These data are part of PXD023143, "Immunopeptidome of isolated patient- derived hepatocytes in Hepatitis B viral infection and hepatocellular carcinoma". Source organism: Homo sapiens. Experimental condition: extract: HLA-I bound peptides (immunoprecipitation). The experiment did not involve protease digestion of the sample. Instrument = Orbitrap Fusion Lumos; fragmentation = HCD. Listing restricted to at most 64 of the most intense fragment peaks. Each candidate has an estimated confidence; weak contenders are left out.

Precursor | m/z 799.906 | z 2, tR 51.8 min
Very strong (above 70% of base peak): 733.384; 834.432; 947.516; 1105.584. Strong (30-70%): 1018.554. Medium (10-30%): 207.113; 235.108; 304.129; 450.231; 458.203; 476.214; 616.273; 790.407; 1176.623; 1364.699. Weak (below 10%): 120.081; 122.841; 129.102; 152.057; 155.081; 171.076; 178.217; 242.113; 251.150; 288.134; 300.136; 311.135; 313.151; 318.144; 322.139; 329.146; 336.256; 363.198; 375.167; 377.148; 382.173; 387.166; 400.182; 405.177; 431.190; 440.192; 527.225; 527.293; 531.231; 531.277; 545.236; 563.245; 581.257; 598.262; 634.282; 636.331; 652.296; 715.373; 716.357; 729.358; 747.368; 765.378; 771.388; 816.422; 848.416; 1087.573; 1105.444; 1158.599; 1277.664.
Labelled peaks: 363.198 (y3+ +RTS), 450.231 (y4+ +S), 636.331 (y6+ +SV), 733.384 (y7+ +P), 834.432 (y8+ +T), 947.516 (y9+ +I), 1018.554 (y10+ +A), 1105.584 (y11+ +S), 1176.623 (y12+ +A), 1277.664 (y13+ +T), 1364.699 (y14+ +S), 235.108 (b2+ +SF), 322.139 (b3+ +S), 581.257 (b6+ +TAS), 652.296 (b7+ +A), 765.378 (b8+ +I), 715.373 (y7-H2O+), 716.357 (y7-NH3+), 816.422 (y8-H2O+), 1087.573 (y11-H2O+), 304.129 (b3-H2O+), 405.177 (b4-H2O+), 476.214 (b5-H2O+), 563.245 (b6-H2O+), 634.282 (b7-H2O+), 747.368 (b8-H2O+), 848.416 (b9-H2O+), 207.113 (a2+), 527.293 (int PSVSR), 120.081 (Imm-F)
Best candidate: SFSTASAITPSVSRTS (prob. 99%)
Calculated monoisotopic mass: 1597.7948 Da
Intensity explained: 77%
Bonds covered: 11 of 15
Protein: Keratin, type II cytoskeletal 5 (KRT5, P13647)
Residues: 16-31
Taxon: Homo sapiens